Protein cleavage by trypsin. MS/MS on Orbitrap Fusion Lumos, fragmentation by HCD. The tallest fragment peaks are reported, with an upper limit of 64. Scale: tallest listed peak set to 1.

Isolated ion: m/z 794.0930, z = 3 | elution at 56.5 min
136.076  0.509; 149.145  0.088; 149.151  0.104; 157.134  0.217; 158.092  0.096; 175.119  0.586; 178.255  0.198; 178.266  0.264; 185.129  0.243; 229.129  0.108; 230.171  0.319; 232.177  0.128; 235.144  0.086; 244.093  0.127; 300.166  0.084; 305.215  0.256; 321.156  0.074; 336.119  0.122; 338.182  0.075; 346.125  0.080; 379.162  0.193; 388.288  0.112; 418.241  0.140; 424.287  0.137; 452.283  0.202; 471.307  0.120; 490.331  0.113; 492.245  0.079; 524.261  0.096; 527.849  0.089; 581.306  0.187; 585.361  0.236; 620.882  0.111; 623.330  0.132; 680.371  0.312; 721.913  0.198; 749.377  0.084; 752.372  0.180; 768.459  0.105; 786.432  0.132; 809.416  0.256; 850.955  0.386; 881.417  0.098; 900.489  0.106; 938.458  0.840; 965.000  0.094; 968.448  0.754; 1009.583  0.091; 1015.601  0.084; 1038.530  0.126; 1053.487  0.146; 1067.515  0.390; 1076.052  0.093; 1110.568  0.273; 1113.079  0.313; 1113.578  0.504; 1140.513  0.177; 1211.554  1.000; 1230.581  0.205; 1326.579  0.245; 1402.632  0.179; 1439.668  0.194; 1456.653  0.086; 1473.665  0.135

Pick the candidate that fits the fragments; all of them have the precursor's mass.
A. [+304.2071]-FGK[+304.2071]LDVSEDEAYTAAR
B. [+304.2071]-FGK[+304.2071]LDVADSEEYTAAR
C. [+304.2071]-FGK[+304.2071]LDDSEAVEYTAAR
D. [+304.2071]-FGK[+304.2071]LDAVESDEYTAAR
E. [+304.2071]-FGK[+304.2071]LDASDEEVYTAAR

Best fit: E
The matched b and y ions number 12 for A, 12 for B, 14 for C, 14 for D and 21 for E.

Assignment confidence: 0.99
Peak labels:
immonium Y	136.076
y1-NH3	158.092
y1	175.119
y2-NH3	229.129
y3-NH3	300.166
whole tag	305.215
y4	418.241
a1	424.287
b1	452.283
b3^2	471.307
GK[+304.2071] internal	490.331
b4^2	527.849
y5	581.306
b5^2	585.361
b6^2	620.882
y6	680.371
b8^2	721.913
b9^2	786.432
y7	809.416
b10^2	850.955
b11^2	900.489
y8	938.458
y15^2	965.000
y9	1053.487
y10	1140.513
y11	1211.554
y12	1326.579
y13	1439.668